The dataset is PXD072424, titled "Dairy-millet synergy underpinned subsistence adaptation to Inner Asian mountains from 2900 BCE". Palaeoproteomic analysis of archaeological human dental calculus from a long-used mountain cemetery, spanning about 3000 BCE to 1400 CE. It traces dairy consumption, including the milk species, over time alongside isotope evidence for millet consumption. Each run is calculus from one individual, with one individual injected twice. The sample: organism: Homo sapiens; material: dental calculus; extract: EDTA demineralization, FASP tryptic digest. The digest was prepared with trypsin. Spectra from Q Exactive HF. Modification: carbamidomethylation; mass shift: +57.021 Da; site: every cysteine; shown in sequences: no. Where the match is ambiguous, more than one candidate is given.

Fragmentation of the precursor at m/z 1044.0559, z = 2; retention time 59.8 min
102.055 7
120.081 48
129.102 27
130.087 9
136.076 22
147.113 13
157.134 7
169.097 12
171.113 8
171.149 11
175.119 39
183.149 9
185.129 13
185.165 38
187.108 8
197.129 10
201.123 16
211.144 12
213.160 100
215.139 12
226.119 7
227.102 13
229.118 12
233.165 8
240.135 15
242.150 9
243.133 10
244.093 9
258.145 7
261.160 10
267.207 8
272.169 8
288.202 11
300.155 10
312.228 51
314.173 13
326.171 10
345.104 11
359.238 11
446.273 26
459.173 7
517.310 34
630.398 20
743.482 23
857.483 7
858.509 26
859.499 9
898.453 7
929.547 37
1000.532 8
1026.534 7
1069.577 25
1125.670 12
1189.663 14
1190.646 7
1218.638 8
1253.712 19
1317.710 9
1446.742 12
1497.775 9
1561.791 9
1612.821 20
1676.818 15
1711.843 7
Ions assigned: 175.12 = y1 +R | 288.20 = y2 +L | 359.24 = y3 +A | 446.27 = y4 +S | 517.31 = y5 +A | 630.40 = y6 +L | 743.48 = y7 +L | 858.51 = y8 +D | 929.55 = y9 +A | 1189.66 = y11 +M[Oxidation]L | 1317.71 = y12 +Q | 1446.74 = y13 +E | 1561.79 = y14 +D | 1676.82 = y15 +D | 213.16 = b2 +VL | 312.23 = b3 +V | 898.45 = b8 | 1125.67 = y11-CH4SO | 1612.82 = y15-CH4SO | 1711.84 = b16-NH3 | 185.17 = a2 | 157.13 = LA-CO internal | 185.13 = LA internal | 201.12 = DL-CO internal | 229.12 = DL internal | 300.16 = LAD internal | 314.17 = VVD internal | 459.17 = VDDE internal | 102.06 = immonium E
Sequence: VLVVDDEQM[Oxidation]LADLLASALR (prob. 99%)
Monoisotopic mass: 2086.0980 Da
Precursor error: -0.4 ppm
Share of listed intensity explained: 59%
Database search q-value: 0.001
Stretches of unproven order: V1-L2, M9-L10